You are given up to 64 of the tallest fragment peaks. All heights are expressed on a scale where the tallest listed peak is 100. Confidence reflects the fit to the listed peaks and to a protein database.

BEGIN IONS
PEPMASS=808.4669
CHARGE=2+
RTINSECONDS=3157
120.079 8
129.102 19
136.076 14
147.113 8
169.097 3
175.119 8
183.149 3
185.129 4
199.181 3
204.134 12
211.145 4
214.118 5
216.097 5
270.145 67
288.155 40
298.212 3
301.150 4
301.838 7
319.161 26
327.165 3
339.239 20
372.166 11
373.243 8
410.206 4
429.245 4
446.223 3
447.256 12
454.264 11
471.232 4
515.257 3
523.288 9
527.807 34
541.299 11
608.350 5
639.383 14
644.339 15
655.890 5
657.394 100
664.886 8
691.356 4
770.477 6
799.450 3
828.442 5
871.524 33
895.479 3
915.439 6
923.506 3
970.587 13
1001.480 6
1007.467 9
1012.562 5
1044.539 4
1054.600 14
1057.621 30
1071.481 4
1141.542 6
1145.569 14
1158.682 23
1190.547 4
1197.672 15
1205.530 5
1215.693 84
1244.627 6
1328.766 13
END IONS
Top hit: SSLIGTSVTIPIKN(+0.98)GK
Confidence in the match: 0.99
Chemical formula: C71H126N18O24
Monoisotopic mass: 1614.9192 Da
Bond coverage: 12 of 15
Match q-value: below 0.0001
Taxon: Sordaria macrospora
Observed mass: 1614.919 Da
Residues the ladder does not order: S1-L3, P11-I12
Ions assigned: y1-H2O 129.102; y1 147.113; int. IP-CO 183.149; y2 204.134; int. IP 211.145; b3-H2O 270.145; b3 288.155; y3-H2O 301.150; y3 319.161; int. PIK 339.239; y4-H2O 429.245; y4 447.256; int. PIKN(+0.98) 454.264; b6-H2O 541.299; y12++ 608.350; y13-H2O++ 655.890; y6 657.394; y13++ 664.886; y7 770.477; b9-H2O 828.442; y8 871.524; y9 970.587; y10 1057.621; y11 1158.682; y12-H2O 1197.672; y12 1215.693; y13 1328.766

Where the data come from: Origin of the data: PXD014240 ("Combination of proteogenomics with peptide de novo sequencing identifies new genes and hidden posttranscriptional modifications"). The origin of the sample is Sordaria macrospora. The sample: strain: R19027 (wild type); genotype: wild type; genome: PRJNA391581; material: mycelium; time: 7 days; medium: BMM liquid medium; method: trypsin digestion, pH 8. The protease used was trypsin.